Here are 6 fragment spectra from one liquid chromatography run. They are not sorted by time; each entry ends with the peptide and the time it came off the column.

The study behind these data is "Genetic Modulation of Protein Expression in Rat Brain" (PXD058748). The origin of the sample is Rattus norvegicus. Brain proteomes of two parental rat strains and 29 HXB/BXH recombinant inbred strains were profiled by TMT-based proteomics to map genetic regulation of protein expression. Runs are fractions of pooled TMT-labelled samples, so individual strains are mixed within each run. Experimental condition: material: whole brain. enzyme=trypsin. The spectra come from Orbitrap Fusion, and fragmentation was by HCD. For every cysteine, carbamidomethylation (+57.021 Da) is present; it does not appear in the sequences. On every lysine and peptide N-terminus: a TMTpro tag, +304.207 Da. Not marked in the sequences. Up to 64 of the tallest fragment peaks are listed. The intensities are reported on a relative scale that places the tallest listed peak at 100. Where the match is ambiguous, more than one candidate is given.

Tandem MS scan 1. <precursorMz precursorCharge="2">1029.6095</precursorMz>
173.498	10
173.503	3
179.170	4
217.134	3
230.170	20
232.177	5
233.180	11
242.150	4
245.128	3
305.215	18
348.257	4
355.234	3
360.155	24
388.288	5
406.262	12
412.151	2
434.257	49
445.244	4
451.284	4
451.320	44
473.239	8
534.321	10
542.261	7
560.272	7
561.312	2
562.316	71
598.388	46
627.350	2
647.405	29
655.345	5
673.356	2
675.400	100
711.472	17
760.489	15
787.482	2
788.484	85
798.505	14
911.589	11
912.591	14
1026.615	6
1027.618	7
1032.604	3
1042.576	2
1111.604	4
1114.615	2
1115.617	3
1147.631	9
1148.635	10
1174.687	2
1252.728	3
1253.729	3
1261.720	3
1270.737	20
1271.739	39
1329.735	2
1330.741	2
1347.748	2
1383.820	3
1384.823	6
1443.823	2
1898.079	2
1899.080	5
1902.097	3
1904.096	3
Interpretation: EQLLPFDLSIFK
Certainty: very strong, 99%
Interpreted peaks:
173.498	10 <none>
173.503	3 <none>
179.170	4 <none>
217.134	3 <internal-PF-28>
230.170	20 <none>
232.177	5 <none>
233.180	11 <none>
242.150	4 <internal-QL>
245.128	3 <internal-PF>
305.215	18 <whole tag>
348.257	4 <none>
355.234	3 <internal-QLL>
360.155	24 <internal-PFD>
388.288	5 <none>
406.262	12 <a1>
412.151	2 <none>
434.257	49 <b1>
445.244	4 <none>
451.284	4 <none>
451.320	44 <y1>
473.239	8 <internal-LPFD>
534.321	10 <a2>
542.261	7 <none>
560.272	7 <internal-PFDLS>
561.312	2 <none>
562.316	71 <b2>
598.388	46 <y2>
627.350	2 <none>
647.405	29 <a3>
655.345	5 <none>
673.356	2 <internal-PFDLSI>
675.400	100 <b3>
711.472	17 <y3>
760.489	15 <a4>
787.482	2 <none>
788.484	85 <b4>
798.505	14 <y4>
911.589	11 <y5>
912.591	14 <none>
1026.615	6 <y6>
1027.618	7 <y6 iso1>
1032.604	3 <b6>
1042.576	2 <none>
1111.604	4 <none>
1114.615	2 <none>
1115.617	3 <none>
1147.631	9 <b7>
1148.635	10 <b7 iso1>
1174.687	2 <none>
1252.728	3 <y8-18>
1253.729	3 <y8-18 iso1>
1261.720	3 <none>
1270.737	20 <y8>
1271.739	39 <none>
1329.735	2 <b9-18>
1330.741	2 <b9-18 iso1>
1347.748	2 <b9>
1383.820	3 <y9>
1384.823	6 <none>
1443.823	2 <none>
1898.079	2 <none>
1899.080	5 <none>
1902.097	3 <none>
1904.096	3 <none>
Eluted at 99.5 min

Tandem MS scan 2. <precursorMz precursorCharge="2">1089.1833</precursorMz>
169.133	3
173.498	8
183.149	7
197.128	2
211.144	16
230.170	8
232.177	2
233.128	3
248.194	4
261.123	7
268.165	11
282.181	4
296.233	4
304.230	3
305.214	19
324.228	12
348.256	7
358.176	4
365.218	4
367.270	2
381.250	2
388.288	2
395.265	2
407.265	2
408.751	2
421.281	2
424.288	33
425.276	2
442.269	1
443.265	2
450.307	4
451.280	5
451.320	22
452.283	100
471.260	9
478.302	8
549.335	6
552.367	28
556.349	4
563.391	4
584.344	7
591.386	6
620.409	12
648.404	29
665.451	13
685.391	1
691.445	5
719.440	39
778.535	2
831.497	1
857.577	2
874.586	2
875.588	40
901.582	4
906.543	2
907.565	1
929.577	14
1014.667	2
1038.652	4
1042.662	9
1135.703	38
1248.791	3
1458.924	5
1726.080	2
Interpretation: FPVAPLIPYPLITK
Certainty: very strong, 99%
Interpreted peaks:
169.133	3 <internal-PV-28>
173.498	8 <none>
183.149	7 <internal-PL-28>
197.128	2 <internal-PV>
211.144	16 <internal-PL>
230.170	8 <none>
232.177	2 <none>
233.128	3 <internal-PY-28>
248.194	4 <none>
261.123	7 <internal-PY>
268.165	11 <internal-PVA>
282.181	4 <internal-APL>
296.233	4 <none>
304.230	3 <none>
305.214	19 <whole tag>
324.228	12 <internal-PLI>
348.256	7 <none>
358.176	4 <internal-PYP>
365.218	4 <internal-PVAP>
367.270	2 <none>
381.250	2 <internal-VAPL>
388.288	2 <none>
395.265	2 <internal-APLI>
407.265	2 <none>
408.751	2 <none>
421.281	2 <internal-PLIP>
424.288	33 <a1>
425.276	2 <internal-PLIT>
442.269	1 <none>
443.265	2 <none>
450.307	4 <none>
451.280	5 <none>
451.320	22 <y1>
452.283	100 <b1>
471.260	9 <internal-IPYP>
478.302	8 <internal-PVAPL>
549.335	6 <b2>
552.367	28 <y2>
556.349	4 <none>
563.391	4 <none>
584.344	7 <internal-PLIPY>
591.386	6 <internal-PVAPLI>
620.409	12 <a3>
648.404	29 <b3>
665.451	13 <y3>
685.391	1 <internal-PYPLIT>
691.445	5 <a4>
719.440	39 <b4>
778.535	2 <y4>
831.497	1 <none>
857.577	2 <y5-18>
874.586	2 <none>
875.588	40 <y5>
901.582	4 <a6>
906.543	2 <none>
907.565	1 <none>
929.577	14 <b6>
1014.667	2 <a7>
1038.652	4 <y6>
1042.662	9 <b7>
1135.703	38 <y7>
1248.791	3 <y8>
1458.924	5 <y10>
1726.080	2 <y13>
Eluted at 99.8 min

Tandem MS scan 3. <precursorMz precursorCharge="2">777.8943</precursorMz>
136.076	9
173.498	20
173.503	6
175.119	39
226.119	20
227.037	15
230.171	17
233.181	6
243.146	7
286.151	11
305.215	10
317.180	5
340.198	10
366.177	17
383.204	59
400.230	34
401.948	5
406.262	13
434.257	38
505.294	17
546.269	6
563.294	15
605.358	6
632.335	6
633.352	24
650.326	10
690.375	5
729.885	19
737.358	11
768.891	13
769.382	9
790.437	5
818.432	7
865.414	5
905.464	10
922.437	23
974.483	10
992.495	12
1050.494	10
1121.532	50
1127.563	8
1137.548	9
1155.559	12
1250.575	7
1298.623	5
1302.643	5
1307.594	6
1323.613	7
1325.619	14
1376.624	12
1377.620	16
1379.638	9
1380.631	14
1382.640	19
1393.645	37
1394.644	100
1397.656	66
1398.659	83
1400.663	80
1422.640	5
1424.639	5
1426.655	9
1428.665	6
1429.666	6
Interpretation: EAQGQSSYPQR
Certainty: very strong, 99%
Interpreted peaks:
136.076	9 <Imm-Y>
173.498	20 <none>
173.503	6 <none>
175.119	39 <y1>
226.119	20 <internal-PQ>
227.037	15 <none>
230.171	17 <none>
233.181	6 <none>
243.146	7 <none>
286.151	11 <y2-17>
305.215	10 <whole tag>
317.180	5 <none>
340.198	10 <none>
366.177	17 <none>
383.204	59 <y3-17>
400.230	34 <y3>
401.948	5 <none>
406.262	13 <a1>
434.257	38 <b1>
505.294	17 <b2>
546.269	6 <y4-17>
563.294	15 <y4>
605.358	6 <a3>
632.335	6 <none>
633.352	24 <b3>
650.326	10 <y5>
690.375	5 <b4>
729.885	19 <none>
737.358	11 <y6>
768.891	13 <parent-18^2>
769.382	9 <parent-17^2>
790.437	5 <a5>
818.432	7 <b5>
865.414	5 <y7>
905.464	10 <b6>
922.437	23 <y8>
974.483	10 <b7-18>
992.495	12 <b7>
1050.494	10 <y9>
1121.532	50 <y10>
1127.563	8 <a8>
1137.548	9 <b8-18>
1155.559	12 <b8>
1250.575	7 <none>
1298.623	5 <none>
1302.643	5 <none>
1307.594	6 <none>
1323.613	7 <none>
1325.619	14 <none>
1376.624	12 <none>
1377.620	16 <none>
1379.638	9 <none>
1380.631	14 <none>
1382.640	19 <none>
1393.645	37 <none>
1394.644	100 <none>
1397.656	66 <none>
1398.659	83 <none>
1400.663	80 <none>
1422.640	5 <none>
1424.639	5 <none>
1426.655	9 <none>
1428.665	6 <none>
1429.666	6 <none>
Eluted at 13.1 min

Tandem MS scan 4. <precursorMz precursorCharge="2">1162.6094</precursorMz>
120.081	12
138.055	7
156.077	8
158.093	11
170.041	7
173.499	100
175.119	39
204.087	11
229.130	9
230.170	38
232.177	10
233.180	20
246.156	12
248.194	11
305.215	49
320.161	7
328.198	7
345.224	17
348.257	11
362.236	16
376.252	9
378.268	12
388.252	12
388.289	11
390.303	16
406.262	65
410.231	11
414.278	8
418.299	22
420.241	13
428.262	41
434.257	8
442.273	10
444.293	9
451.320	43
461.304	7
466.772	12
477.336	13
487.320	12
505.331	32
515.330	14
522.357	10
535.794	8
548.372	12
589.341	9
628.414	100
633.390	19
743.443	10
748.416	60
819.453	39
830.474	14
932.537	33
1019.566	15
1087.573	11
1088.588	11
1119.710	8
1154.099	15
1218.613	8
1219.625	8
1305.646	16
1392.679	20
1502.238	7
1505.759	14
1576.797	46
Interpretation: TVQDALSSMQESDIAVVAR
Certainty: very strong, 99%
Interpreted peaks:
120.081	12 <none>
138.055	7 <none>
156.077	8 <none>
158.093	11 <y1-17>
170.041	7 <none>
173.499	100 <none>
175.119	39 <y1>
204.087	11 <none>
229.130	9 <y2-17>
230.170	38 <none>
232.177	10 <none>
233.180	20 <none>
246.156	12 <y2>
248.194	11 <none>
305.215	49 <whole tag>
320.161	7 <none>
328.198	7 <y3-17>
345.224	17 <y3>
348.257	11 <none>
362.236	16 <none>
376.252	9 <none>
378.268	12 <a1>
388.252	12 <none>
388.289	11 <none>
390.303	16 <none>
406.262	65 <b1>
410.231	11 <none>
414.278	8 <none>
418.299	22 <none>
420.241	13 <none>
428.262	41 <none>
434.257	8 <none>
442.273	10 <none>
444.293	9 <y4>
451.320	43 <none>
461.304	7 <none>
466.772	12 <none>
477.336	13 <a2>
487.320	12 <b2-18>
505.331	32 <b2>
515.330	14 <y5>
522.357	10 <none>
535.794	8 <none>
548.372	12 <none>
589.341	9 <none>
628.414	100 <y6>
633.390	19 <b3>
743.443	10 <y7>
748.416	60 <b4>
819.453	39 <b5>
830.474	14 <y8>
932.537	33 <b6>
1019.566	15 <b7>
1087.573	11 <y10>
1088.588	11 <b8-18>
1119.710	8 <none>
1154.099	15 <parent-17^2>
1218.613	8 <y11>
1219.625	8 <b9-18>
1305.646	16 <y12>
1392.679	20 <y13>
1502.238	7 <none>
1505.759	14 <y14>
1576.797	46 <y15>
Eluted at 89.6 min

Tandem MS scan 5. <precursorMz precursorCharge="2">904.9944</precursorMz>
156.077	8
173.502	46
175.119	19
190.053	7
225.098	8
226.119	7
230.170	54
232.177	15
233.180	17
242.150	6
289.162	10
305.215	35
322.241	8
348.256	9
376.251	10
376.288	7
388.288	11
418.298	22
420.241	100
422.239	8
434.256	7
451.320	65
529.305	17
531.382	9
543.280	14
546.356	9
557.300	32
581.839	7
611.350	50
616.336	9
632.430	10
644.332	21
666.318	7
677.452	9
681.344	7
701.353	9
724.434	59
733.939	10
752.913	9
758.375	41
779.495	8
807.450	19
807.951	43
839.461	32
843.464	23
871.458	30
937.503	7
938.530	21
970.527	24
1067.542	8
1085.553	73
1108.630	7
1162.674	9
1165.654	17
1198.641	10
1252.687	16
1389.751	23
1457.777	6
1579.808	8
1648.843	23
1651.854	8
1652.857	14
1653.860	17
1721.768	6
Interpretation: DHSGGIVDICK
Certainty: very strong, 99%
Interpreted peaks:
156.077	8 <none>
173.502	46 <none>
175.119	19 <none>
190.053	7 <none>
225.098	8 <internal-HS>
226.119	7 <none>
230.170	54 <none>
232.177	15 <none>
233.180	17 <none>
242.150	6 <none>
289.162	10 <none>
305.215	35 <whole tag>
322.241	8 <none>
348.256	9 <none>
376.251	10 <none>
376.288	7 <none>
388.288	11 <none>
418.298	22 <none>
420.241	100 <b1>
422.239	8 <none>
434.256	7 <none>
451.320	65 <y1>
529.305	17 <a2>
531.382	9 <none>
543.280	14 <b8^2>
546.356	9 <none>
557.300	32 <b2>
581.839	7 <none>
611.350	50 <y2>
616.336	9 <a3>
632.430	10 <none>
644.332	21 <b3>
666.318	7 <none>
677.452	9 <none>
681.344	7 <none>
701.353	9 <b4>
724.434	59 <y3>
733.939	10 <none>
752.913	9 <none>
758.375	41 <b5>
779.495	8 <none>
807.450	19 <none>
807.951	43 <none>
839.461	32 <y4>
843.464	23 <a6>
871.458	30 <b6>
937.503	7 <none>
938.530	21 <y5>
970.527	24 <b7>
1067.542	8 <b8-18>
1085.553	73 <b8>
1108.630	7 <y7>
1162.674	9 <none>
1165.654	17 <y8>
1198.641	10 <b9>
1252.687	16 <y9>
1389.751	23 <y10>
1457.777	6 <none>
1579.808	8 <none>
1648.843	23 <none>
1651.854	8 <none>
1652.857	14 <none>
1653.860	17 <none>
1721.768	6 <none>
Eluted at 41.4 min

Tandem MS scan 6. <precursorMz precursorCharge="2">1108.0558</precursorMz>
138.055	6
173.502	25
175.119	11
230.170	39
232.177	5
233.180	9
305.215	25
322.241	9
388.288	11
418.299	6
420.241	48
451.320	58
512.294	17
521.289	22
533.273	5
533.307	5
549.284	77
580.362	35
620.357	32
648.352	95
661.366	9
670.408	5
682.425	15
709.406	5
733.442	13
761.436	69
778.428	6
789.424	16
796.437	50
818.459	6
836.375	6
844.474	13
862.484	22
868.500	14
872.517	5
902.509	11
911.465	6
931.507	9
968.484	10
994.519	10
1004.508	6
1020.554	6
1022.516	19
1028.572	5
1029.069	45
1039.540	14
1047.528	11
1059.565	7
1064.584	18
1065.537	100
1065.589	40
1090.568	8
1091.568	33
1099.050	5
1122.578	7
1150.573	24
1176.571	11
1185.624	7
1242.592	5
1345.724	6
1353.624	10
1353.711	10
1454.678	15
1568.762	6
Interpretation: DEVITCQPGDSEEK
Certainty: very strong, 99%
Interpreted peaks:
138.055	6 <none>
173.502	25 <none>
175.119	11 <none>
230.170	39 <none>
232.177	5 <none>
233.180	9 <none>
305.215	25 <whole tag>
322.241	9 <none>
388.288	11 <none>
418.299	6 <none>
420.241	48 <b1>
451.320	58 <y1>
512.294	17 <none>
521.289	22 <a2>
533.273	5 <y7^2>
533.307	5 <none>
549.284	77 <b2>
580.362	35 <y2>
620.357	32 <a3>
648.352	95 <b3>
661.366	9 <none>
670.408	5 <none>
682.425	15 <none>
709.406	5 <y3>
733.442	13 <a4>
761.436	69 <b4>
778.428	6 <y4-18>
789.424	16 <none>
796.437	50 <y4>
818.459	6 <none>
836.375	6 <none>
844.474	13 <b5-18>
862.484	22 <b5>
868.500	14 <none>
872.517	5 <none>
902.509	11 <none>
911.465	6 <y5>
931.507	9 <none>
968.484	10 <y6>
994.519	10 <a6>
1004.508	6 <b6-18>
1020.554	6 <none>
1022.516	19 <b6>
1028.572	5 <none>
1029.069	45 <none>
1039.540	14 <none>
1047.528	11 <y7-18>
1059.565	7 <none>
1064.584	18 <none>
1065.537	100 <y7>
1065.589	40 <none>
1090.568	8 <none>
1091.568	33 <none>
1099.050	5 <parent-18^2>
1122.578	7 <a7>
1150.573	24 <b7>
1176.571	11 <y8-17>
1185.624	7 <none>
1242.592	5 <none>
1345.724	6 <none>
1353.624	10 <y9>
1353.711	10 <none>
1454.678	15 <y10>
1568.762	6 <none>
Eluted at 36.3 min